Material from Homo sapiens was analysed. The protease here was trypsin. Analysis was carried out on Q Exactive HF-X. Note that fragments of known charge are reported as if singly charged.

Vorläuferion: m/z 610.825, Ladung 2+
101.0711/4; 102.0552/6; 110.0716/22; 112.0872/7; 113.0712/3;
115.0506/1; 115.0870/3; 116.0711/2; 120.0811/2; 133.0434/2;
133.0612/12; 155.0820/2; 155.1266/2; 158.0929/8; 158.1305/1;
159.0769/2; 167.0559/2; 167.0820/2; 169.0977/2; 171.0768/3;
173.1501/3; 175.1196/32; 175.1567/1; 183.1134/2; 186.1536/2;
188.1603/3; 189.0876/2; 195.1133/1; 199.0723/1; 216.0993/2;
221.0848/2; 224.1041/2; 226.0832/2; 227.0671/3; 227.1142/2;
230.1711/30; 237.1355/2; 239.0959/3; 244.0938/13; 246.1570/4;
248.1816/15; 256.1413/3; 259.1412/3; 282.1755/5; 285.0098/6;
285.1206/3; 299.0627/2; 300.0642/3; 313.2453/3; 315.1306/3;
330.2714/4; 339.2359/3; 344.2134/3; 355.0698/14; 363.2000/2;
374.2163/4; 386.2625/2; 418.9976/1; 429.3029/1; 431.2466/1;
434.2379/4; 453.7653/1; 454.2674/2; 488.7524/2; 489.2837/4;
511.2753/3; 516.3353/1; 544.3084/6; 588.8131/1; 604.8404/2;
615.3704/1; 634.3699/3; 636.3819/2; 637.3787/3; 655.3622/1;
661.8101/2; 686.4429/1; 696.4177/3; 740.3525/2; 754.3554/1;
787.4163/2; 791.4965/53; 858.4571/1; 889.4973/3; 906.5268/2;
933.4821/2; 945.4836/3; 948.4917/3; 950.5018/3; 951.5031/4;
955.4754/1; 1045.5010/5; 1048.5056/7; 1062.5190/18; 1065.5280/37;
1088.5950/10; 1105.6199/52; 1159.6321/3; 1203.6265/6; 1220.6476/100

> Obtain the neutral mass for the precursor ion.
The value is 1219.635 Da, the product of (m/z − 1.00728) and 2.

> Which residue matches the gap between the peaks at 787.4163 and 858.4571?
The peaks are 71.0408 apart, matching alanine (A) with residue mass 71.0371.

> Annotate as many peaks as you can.
175.1196: y1, 363.2000: y3, 434.2379: y4, 791.4965: y5, 906.5268: y6, 453.7653: y6^2, 489.2837: y7^2, 1105.6199: y8, 244.0938: b2, 315.1306: b3, 787.4163: b5, 858.4571: b6, 945.4836: b7, 158.0929: y1-NH3, 259.1412: y2-NH3, 889.4973: y6-NH3, 1088.5950: y8-NH3, 544.3084: y8-H2O^2, 226.0832: b2-H2O, 227.0671: b2-NH3, 216.0993: a2, 1220.6476: precursor, 516.3353: internal-K(tmt)AS, 615.3704: internal-ADK(tmt)A, 101.0711: immonium Q, 112.0872: immonium R-NH3, 230.1711: cleaved tag

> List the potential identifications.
{"DQADK(tmt)ASTR": 0.99}

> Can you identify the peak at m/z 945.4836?
The signal at m/z 945.4836 corresponds to b7, namely the first 7 residues (DQADKAS), charge 1+.

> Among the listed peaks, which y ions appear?
y1, y3, y4, y5, y6, y7 and y8.